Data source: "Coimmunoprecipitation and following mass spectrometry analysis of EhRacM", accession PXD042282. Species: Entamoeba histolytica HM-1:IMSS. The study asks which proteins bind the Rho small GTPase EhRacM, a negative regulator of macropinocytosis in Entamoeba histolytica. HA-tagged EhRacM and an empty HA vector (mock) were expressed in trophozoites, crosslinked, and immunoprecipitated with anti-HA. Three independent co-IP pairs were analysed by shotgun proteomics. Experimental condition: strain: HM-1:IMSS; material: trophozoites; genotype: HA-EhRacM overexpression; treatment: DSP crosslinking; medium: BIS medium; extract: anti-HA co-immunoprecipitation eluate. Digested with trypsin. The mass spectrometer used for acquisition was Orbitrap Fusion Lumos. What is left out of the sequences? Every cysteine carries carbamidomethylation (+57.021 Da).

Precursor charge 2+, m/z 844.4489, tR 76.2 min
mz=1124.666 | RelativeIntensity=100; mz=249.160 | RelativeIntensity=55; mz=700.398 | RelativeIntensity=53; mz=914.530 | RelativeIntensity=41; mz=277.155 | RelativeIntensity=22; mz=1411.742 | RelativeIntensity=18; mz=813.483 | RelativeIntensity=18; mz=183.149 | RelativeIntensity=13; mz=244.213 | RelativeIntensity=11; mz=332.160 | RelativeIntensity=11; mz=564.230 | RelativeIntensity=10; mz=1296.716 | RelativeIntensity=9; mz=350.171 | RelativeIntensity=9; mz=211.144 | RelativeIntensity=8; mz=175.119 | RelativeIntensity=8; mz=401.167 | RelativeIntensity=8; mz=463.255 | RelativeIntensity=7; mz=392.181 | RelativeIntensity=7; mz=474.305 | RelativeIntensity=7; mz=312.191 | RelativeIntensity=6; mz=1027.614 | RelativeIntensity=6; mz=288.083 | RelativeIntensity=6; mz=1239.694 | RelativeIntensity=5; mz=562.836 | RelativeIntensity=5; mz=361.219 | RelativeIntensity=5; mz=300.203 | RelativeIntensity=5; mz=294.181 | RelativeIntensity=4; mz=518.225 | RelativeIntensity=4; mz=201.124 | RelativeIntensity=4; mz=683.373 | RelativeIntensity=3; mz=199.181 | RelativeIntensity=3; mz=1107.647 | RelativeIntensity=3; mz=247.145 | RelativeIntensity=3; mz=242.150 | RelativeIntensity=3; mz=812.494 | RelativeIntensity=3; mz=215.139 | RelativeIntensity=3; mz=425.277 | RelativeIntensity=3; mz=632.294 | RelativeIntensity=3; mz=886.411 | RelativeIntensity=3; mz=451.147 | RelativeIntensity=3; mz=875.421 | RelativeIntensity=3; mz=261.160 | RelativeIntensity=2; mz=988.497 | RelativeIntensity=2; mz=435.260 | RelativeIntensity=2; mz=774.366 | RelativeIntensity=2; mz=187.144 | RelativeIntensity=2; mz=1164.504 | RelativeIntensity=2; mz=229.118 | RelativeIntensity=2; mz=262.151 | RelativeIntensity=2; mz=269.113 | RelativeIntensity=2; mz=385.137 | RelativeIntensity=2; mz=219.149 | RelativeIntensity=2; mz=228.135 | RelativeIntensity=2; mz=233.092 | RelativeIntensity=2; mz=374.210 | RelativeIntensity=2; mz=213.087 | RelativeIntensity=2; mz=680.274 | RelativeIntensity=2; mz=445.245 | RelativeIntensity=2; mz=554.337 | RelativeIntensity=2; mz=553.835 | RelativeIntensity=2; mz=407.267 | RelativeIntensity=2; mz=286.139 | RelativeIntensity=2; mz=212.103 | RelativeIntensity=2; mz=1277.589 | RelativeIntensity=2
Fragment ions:
175.119 → y1
183.149 → int PI-CO
187.144 → int IT-CO
201.124 → int IS
211.144 → int PI
213.087 → int DP
215.139 → int IT
229.118 → int LD
249.160 → a2
277.155 → b2
286.139 → int LDG
288.083 → int DGD
294.181 → int PIT-H2O
312.191 → int PIT
361.219 → y3
385.137 → int DGDP
392.181 → b3
401.167 → int LDGD
425.277 → int PITL
474.305 → y4
553.835 → y10-H2O²⁺
554.337 → y10-H2O²⁺ M+1
562.836 → y10²⁺
564.230 → b5
683.373 → y6-NH3
700.398 → y6
774.366 → b7
813.483 → y7
875.421 → b8
914.530 → y8
988.497 → b9
1027.614 → y9
1107.647 → y10-NH3
1124.666 → y10
1239.694 → y11
1296.716 → y12
1411.742 → y13
Proposed sequence: YLDGDPITLPEISVR, 0.99
Calculated mass: 1686.8829 Da
Error: +0.2 ppm
Matched intensity: 82%
Bonds covered: 11 of 14
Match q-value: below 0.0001
Observed mass: 1686.883 Da